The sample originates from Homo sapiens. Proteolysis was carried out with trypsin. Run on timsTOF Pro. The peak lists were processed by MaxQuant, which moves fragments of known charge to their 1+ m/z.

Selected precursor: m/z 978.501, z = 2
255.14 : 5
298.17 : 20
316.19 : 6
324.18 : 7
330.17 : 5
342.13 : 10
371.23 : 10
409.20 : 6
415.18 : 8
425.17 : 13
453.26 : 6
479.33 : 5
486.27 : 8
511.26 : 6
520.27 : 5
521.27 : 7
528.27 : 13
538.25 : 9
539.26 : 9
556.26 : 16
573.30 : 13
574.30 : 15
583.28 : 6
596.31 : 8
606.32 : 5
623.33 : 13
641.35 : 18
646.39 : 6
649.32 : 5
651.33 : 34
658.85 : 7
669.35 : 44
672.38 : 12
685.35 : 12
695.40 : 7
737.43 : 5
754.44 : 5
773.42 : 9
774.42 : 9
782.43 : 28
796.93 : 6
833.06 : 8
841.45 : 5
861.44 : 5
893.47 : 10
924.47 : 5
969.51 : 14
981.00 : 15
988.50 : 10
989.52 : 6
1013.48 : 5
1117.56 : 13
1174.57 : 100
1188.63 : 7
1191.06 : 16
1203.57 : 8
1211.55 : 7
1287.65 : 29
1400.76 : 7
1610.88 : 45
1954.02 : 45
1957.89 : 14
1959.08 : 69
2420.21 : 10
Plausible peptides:
- EESPLLIGQ[Deamidated]QSTVSDVPR - 0.85
- EESPLLIGQQ[Deamidated]STVSDVPR - 0.10
The doubt is over which residue is modified.
Elemental formula: C83H138N22O32
Calculated mass: 1954.9848 Da
Explained intensity: 52%
Backbone bonds with an ion: 11 of 17
Source protein: Fibronectin (FN1, P02751)
Residues: 1526-1543
Taxon: Homo sapiens
Neutral mass: 1954.987 Da
Interpreted peaks for the first candidate:
255.14 : 5 "y2-NH3"
298.17 : 20 "none"
316.19 : 6 "none"
324.18 : 7 "none"
330.17 : 5 "none"
342.13 : 10 "none"
371.23 : 10 "y3"
409.20 : 6 "none"
415.18 : 8 "none"
425.17 : 13 "b4-H2O"
453.26 : 6 "none"
479.33 : 5 "none"
486.27 : 8 "y4"
511.26 : 6 "none"
520.27 : 5 "none"
521.27 : 7 "none"
528.27 : 13 "a5"
538.25 : 9 "b5-H2O"
539.26 : 9 "none"
556.26 : 16 "b5"
573.30 : 13 "y5"
574.30 : 15 "none"
583.28 : 6 "none"
596.31 : 8 "none"
606.32 : 5 "none"
623.33 : 13 "none"
641.35 : 18 "a6"
646.39 : 6 "none"
649.32 : 5 "none"
651.33 : 34 "b6-H2O"
658.85 : 7 "none"
669.35 : 44 "b6"
672.38 : 12 "y6"
685.35 : 12 "none"
695.40 : 7 "none"
737.43 : 5 "none"
754.44 : 5 "a7"
773.42 : 9 "y7"
774.42 : 9 "none"
782.43 : 28 "b7"
796.93 : 6 "y15-H2O(2+)"
833.06 : 8 "none"
841.45 : 5 "none"
861.44 : 5 "none"
893.47 : 10 "none"
924.47 : 5 "none"
969.51 : 14 "precursor-H2O(2+)"
981.00 : 15 "none"
988.50 : 10 "y9"
989.52 : 6 "none"
1013.48 : 5 "none"
1117.56 : 13 "y10"
1174.57 : 100 "y11"
1188.63 : 7 "none"
1191.06 : 16 "none"
1203.57 : 8 "none"
1211.55 : 7 "none"
1287.65 : 29 "y12"
1400.76 : 7 "y13"
1610.88 : 45 "y15"
1954.02 : 45 "none"
1957.89 : 14 "none"
1959.08 : 69 "none"
2420.21 : 10 "none"